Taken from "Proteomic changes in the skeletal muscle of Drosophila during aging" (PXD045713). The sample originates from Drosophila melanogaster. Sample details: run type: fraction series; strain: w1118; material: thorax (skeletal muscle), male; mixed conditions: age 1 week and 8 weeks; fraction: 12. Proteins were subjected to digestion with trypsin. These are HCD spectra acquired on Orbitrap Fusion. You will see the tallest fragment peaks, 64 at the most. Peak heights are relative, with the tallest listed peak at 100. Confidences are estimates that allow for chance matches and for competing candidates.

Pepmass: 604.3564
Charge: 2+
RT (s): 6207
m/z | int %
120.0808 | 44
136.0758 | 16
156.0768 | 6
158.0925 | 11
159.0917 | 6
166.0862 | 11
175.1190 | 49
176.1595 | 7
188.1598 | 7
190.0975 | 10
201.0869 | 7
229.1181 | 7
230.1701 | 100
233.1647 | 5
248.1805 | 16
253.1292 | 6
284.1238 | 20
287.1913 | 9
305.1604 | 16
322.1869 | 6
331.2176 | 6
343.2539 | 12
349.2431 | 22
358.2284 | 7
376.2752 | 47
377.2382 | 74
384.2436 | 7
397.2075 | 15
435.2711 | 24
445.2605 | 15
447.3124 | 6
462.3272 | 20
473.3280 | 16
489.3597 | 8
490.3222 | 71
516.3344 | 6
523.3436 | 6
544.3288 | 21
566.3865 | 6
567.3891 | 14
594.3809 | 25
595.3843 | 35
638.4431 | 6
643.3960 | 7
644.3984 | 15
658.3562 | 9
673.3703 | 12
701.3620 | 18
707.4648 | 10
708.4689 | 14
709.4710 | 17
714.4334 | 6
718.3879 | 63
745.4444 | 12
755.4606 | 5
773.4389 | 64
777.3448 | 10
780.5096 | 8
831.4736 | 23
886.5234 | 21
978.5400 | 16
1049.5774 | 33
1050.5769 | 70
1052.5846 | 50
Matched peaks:
120.0808  F immonium
158.0925  y1-17
175.1190  y1
230.1701  cleaved tag
284.1238  internal PGE
305.1604  y2-17
322.1869  y2
349.2431  a1
377.2382  b1
397.2075  internal IPGE
435.2711  y3
462.3272  a2
490.3222  b2
644.3984  b4
701.3620  y6-17
718.3879  y6
745.4444  a5
773.4389  b5
831.4736  y7
886.5234  b6
Peptide call: (tmt)-FIPGELFR
Match probability: 0.98
Not ruled out: n/a
Modified residues: a TMT 6/10/11-plex tag on the N-terminus
Elemental formula: C56[13C]4H91N12[15N]O13
Calculated mass: 1206.6964 Da
Precursor mass error: +1.5 ppm
Intensity explained: 52%
Cleavages seen: 6 of 7
Source protein: Rho GTPase activating protein at 1A, isoform E (RhoGAP1A, X2JC00)
Order not fixed by the main ion series: P3-G4